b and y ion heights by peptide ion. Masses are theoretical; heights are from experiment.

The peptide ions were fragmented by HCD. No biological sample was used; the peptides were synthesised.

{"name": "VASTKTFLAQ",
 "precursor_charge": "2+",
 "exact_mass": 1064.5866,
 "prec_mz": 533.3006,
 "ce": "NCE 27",
 "ions": [[147.076,1.00,"y1"],[919.525,0.68,"b9"],[171.113,0.67,"b2"],[895.488,0.55,"y8"],[218.114,0.52,"y2"],[848.488,0.44,"b8"],[966.525,0.17,"y9"],[707.409,0.11,"y6"],[735.404,0.11,"b7"],[258.145,0.09,"b3"],[460.266,0.09,"b9^2+"],[808.456,0.08,"y7"],[424.747,0.06,"b8^2+"],[331.198,0.04,"y3"],[487.287,0.04,"b5"],[588.335,0.04,"b6"],[359.193,0.03,"b4"],[478.266,0.02,"y4"],[483.766,0.02,"y9^2+"],[579.314,0.02,"y5"]]}

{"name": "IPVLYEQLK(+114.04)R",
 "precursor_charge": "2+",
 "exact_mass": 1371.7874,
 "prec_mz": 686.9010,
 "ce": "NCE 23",
 "ions": [[630.359,1.00,"y9^2+"],[950.505,0.37,"y6"],[1063.589,0.28,"y7"],[310.213,0.24,"b3"],[787.442,0.21,"y5"],[423.297,0.16,"b4"],[658.399,0.16,"y4"],[1162.658,0.14,"y8"],[211.144,0.13,"b2"],[175.119,0.09,"y1"],[586.360,0.09,"b5"],[417.257,0.08,"y2"],[581.833,0.08,"y8^2+"],[715.403,0.07,"b6"],[1198.683,0.07,"b9"],[530.341,0.05,"y3"],[843.461,0.04,"b7"],[956.545,0.04,"b8"],[1259.711,0.04,"y9"],[532.298,0.02,"y7^2+"],[475.756,0.01,"y6^2+"]]}

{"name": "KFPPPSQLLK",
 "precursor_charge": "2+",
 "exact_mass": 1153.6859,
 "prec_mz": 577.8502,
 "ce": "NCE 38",
 "ions": [[782.477,1.00,"y7"],[879.530,0.65,"y8"],[391.742,0.59,"y7^2+"],[685.424,0.58,"y6"],[440.269,0.31,"y8^2+"],[147.113,0.18,"y1"],[276.171,0.10,"b2"],[260.197,0.07,"y2"],[588.372,0.07,"y5"],[343.216,0.06,"y6^2+"],[1026.598,0.06,"y9"],[373.223,0.02,"b3"],[373.281,0.02,"y3"],[501.340,0.02,"y4"],[895.504,0.02,"b8"]]}

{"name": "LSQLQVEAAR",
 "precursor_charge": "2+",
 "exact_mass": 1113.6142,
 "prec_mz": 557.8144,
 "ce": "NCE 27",
 "ions": [[673.363,1.00,"y6"],[786.447,0.78,"y7"],[545.304,0.73,"y5"],[446.236,0.52,"y4"],[329.182,0.40,"b3"],[914.505,0.22,"y8"],[317.193,0.21,"y3"],[457.756,0.18,"y8^2+"],[442.266,0.16,"b4"],[1001.537,0.16,"y9"],[201.123,0.15,"b2"],[501.272,0.13,"y9^2+"],[175.119,0.08,"y1"],[246.156,0.08,"y2"],[570.325,0.06,"b5"],[669.393,0.04,"b6"],[337.185,0.03,"y6^2+"],[393.727,0.03,"y7^2+"]]}

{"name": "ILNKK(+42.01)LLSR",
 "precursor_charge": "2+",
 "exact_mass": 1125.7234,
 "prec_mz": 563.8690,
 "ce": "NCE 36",
 "ions": [[900.562,1.00,"y7"],[341.218,0.92,"b3"],[658.425,0.85,"y5"],[488.319,0.51,"y4"],[786.520,0.42,"y6"],[450.785,0.36,"y7^2+"],[507.327,0.32,"y8^2+"],[393.763,0.28,"y6^2+"],[227.175,0.25,"b2"],[1013.647,0.19,"y8"],[262.151,0.16,"y2"],[175.119,0.15,"y1"],[375.235,0.14,"y3"],[639.419,0.08,"b5"],[752.503,0.03,"b6"],[469.313,0.02,"b4"]]}

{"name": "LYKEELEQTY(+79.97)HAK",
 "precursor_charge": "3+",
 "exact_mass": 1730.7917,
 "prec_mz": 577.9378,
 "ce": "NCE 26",
 "ions": [[728.329,1.00,"y11^2+"],[809.861,0.55,"y12^2+"],[699.286,0.31,"y5"],[664.282,0.15,"y10^2+"],[277.155,0.13,"b2"],[598.238,0.13,"y4"],[414.176,0.12,"y6^2+"],[663.335,0.10,"b5"],[776.419,0.10,"b6"],[905.461,0.10,"b7"],[453.234,0.09,"b7^2+"],[478.697,0.09,"y7^2+"],[535.239,0.07,"y8^2+"],[827.345,0.07,"y6"],[350.147,0.05,"y5^2+"],[517.264,0.05,"b8^2+"],[956.387,0.05,"y7"],[218.150,0.04,"y2"],[355.209,0.03,"y3"],[388.713,0.03,"b6^2+"],[534.292,0.03,"b4"],[599.761,0.03,"y9^2+"],[793.350,0.03,"b12^2+"],[147.113,0.02,"y1"],[567.787,0.02,"b9^2+"],[757.832,0.02,"b11^2+"],[1033.520,0.02,"b8"],[1069.471,0.02,"y8"]]}

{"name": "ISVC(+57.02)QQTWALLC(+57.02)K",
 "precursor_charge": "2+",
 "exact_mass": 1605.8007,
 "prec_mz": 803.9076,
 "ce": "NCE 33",
 "ions": [[307.143,1.00,"y2"],[420.228,0.61,"y3"],[604.349,0.53,"y5"],[891.476,0.52,"y7"],[533.312,0.50,"y4"],[790.428,0.40,"y6"],[1307.624,0.38,"y10"],[1019.534,0.36,"y8"],[201.123,0.33,"b2"],[1147.593,0.27,"y9"],[147.113,0.16,"y1"],[654.315,0.14,"y10^2+"],[1406.692,0.08,"y11"],[1493.724,0.08,"y12"],[300.192,0.06,"b3"],[460.222,0.06,"b4"],[588.281,0.03,"b5"],[1074.504,0.03,"b9"],[716.340,0.02,"b6"],[817.387,0.02,"b7"],[1187.588,0.02,"b10"],[574.300,0.01,"y9^2+"],[703.850,0.01,"y11^2+"]]}

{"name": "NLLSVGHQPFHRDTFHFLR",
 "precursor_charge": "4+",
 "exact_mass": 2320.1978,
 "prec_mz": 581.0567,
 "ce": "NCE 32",
 "ions": [[736.881,1.00,"y11^2+"],[661.003,0.71,"y16^3+"],[698.698,0.66,"y17^3+"],[897.950,0.45,"y14^2+"],[598.969,0.31,"y14^3+"],[800.910,0.29,"y12^2+"],[631.992,0.27,"y15^3+"],[228.134,0.22,"b2"],[579.962,0.15,"y13^3+"],[869.440,0.15,"y13^2+"],[947.485,0.12,"y15^2+"],[175.119,0.11,"y1"],[341.218,0.10,"b3"],[991.001,0.10,"y16^2+"],[801.910,0.07,"b14^2+"],[614.820,0.06,"y9^2+"],[688.355,0.05,"y10^2+"],[736.392,0.05,"y18^3+"],[435.271,0.04,"y3"],[546.291,0.04,"y8^2+"],[820.446,0.04,"y6"],[286.669,0.03,"y4^2+"],[491.590,0.02,"y11^3+"],[572.330,0.02,"y4"],[716.369,0.02,"b18^3+"],[935.473,0.02,"y7"]]}

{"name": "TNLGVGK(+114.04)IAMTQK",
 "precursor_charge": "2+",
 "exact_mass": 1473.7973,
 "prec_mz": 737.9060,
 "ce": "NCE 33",
 "ions": [[216.098,1.00,"b2"],[990.540,0.83,"y8"],[1146.630,0.57,"y10"],[578.297,0.37,"y5"],[691.381,0.27,"y6"],[507.260,0.24,"y4"],[376.219,0.21,"y3"],[386.203,0.20,"b4"],[1089.609,0.19,"y9"],[630.361,0.14,"y11^2+"],[329.182,0.13,"b3"],[933.519,0.13,"y7"],[1259.714,0.13,"y11"],[147.113,0.11,"y1"],[275.171,0.08,"y2"],[485.272,0.08,"b5"],[573.819,0.07,"y10^2+"],[467.263,0.05,"y7^2+"],[495.774,0.05,"y8^2+"],[545.308,0.05,"y9^2+"],[784.431,0.05,"b7"],[897.515,0.04,"b8"],[687.382,0.03,"y12^2+"],[1099.593,0.03,"b10"],[542.293,0.02,"b6"]]}